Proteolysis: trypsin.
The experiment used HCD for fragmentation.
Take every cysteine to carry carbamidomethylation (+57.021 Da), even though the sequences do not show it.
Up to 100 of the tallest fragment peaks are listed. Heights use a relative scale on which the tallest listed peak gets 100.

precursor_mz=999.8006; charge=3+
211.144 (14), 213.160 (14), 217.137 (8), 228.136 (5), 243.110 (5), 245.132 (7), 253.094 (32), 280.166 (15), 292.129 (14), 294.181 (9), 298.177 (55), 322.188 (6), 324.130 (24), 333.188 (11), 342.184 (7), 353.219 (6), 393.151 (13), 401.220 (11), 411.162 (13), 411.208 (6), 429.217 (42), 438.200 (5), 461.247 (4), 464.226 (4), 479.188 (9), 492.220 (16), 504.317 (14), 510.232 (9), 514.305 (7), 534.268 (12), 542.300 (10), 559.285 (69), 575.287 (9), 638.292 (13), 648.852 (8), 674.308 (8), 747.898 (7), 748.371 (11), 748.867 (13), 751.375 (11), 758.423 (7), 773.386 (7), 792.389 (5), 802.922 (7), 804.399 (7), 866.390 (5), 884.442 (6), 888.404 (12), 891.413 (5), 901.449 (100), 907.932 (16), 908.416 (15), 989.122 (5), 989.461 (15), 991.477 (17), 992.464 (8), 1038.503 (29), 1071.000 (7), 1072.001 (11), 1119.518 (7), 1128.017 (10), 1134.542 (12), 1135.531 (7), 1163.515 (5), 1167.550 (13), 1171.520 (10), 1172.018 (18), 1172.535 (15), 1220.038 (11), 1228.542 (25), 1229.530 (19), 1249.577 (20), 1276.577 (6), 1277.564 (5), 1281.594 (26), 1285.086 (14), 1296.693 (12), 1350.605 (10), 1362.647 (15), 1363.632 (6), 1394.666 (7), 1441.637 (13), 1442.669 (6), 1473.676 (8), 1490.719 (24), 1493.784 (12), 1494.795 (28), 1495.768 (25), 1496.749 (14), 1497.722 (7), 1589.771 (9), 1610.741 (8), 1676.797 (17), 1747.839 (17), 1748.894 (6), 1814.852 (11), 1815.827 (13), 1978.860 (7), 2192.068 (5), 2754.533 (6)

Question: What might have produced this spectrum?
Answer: SPIMINSNYYGFDTLNEHPTQNQASR
Confidence in the match: confident

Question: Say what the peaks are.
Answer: b3-H2O (280.166); b3 (298.177); y3 (333.188); int PIM (342.184); a4 (401.220); b4-H2O (411.208); b4 (429.217); y4 (461.247); int HPTQ (464.226); int NSNY (479.188); a5 (514.305); b5 (542.300); y5 (575.287); y13^2 (748.371); y13^2 M+1 (748.867); y7 (804.399); y8 (901.449); y16^2 (907.932); y17^2 (989.461); y9 (1038.503); y18^2 (1071.000); y19-NH3^2 (1119.518); y19^2 (1128.017); y10 (1167.550); y20^2 (1171.520); y20^2 M+1 (1172.018); y21-NH3^2 (1220.038); y21^2 (1228.542); y22-NH3^2 (1276.577); y11 (1281.594); y22^2 (1285.086); y23^2 (1350.605); y12 (1394.666); y14 (1610.741); y16 (1814.852)

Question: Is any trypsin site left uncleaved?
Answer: No missed cleavages.

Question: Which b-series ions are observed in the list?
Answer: b3, b4 and b5.

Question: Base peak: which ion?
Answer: That peak, m/z 901.449, is y8: the last 8 residues (PTQNQASR), charge 1+.